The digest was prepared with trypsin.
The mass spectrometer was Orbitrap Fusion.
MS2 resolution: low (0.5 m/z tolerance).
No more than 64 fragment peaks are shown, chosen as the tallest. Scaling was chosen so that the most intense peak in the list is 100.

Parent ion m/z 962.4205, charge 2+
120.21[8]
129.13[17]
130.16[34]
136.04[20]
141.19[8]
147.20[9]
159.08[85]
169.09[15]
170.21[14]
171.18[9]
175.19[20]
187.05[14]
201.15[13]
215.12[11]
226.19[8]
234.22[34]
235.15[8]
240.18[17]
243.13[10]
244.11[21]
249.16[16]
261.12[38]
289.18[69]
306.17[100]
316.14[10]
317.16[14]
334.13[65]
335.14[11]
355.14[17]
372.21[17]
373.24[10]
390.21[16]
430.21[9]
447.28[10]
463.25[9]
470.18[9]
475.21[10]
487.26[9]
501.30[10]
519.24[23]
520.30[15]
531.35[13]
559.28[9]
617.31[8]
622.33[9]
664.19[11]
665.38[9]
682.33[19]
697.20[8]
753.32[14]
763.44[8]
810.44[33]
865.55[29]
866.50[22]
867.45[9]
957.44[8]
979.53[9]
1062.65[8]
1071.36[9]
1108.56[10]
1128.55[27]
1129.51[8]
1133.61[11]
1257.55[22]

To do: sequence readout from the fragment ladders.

The precursor appears at m/z 962.4205 with charge 2+; its neutral mass is 1922.826 Da.

Here is the y series, read from the C-terminus and starting from water plus a proton (19.018):
y1 147.20: +128.18 = K/Q
y2 261.12: +113.92 = N
y3 390.21: +129.09 = E
y4 519.24: +129.03 = E
y5 682.33: +163.09 = Y
y6 753.32: +70.99 = A
y7 810.44: +57.12 = G
y8 957.44: +147.00 = F
y9 1071.36: +113.92 = N
y10 1128.55: +57.19 = G
y11 1257.55: +129.00 = E
Interval from the last y ion to the full peptide (MH+): 666.28 = a gap of unknown composition

Together the steps give [gap 666.28]EGNFGAYEEN(K/Q), with each open stretch written as its mass.

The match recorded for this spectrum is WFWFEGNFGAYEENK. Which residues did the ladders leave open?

666.28 Da is WFWF, whose residues add up to 666.295.
Its calculated mass is 1922.826 Da, and the precursor gives 1922.826.

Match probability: 0.99
Fragment assignments: [(120.21, "imm(F)"), (129.13, "y1-H2O+"), (136.04, "imm(Y)"), (147.20, "y1+"), (243.13, "y2-H2O+"), (244.11, "y2-NH3+"), (261.12, "y2+"), (306.17, "a2+"), (316.14, "b2-H2O+"), (334.13, "b2+"), (372.21, "y3-H2O+"), (390.21, "y3+"), (519.24, "y4+"), (682.33, "y5+"), (753.32, "y6+"), (810.44, "y7+"), (957.44, "y8+"), (1071.36, "y9+"), (1128.55, "y10+"), (1129.51, "y10+ iso1"), (1257.55, "y11+")]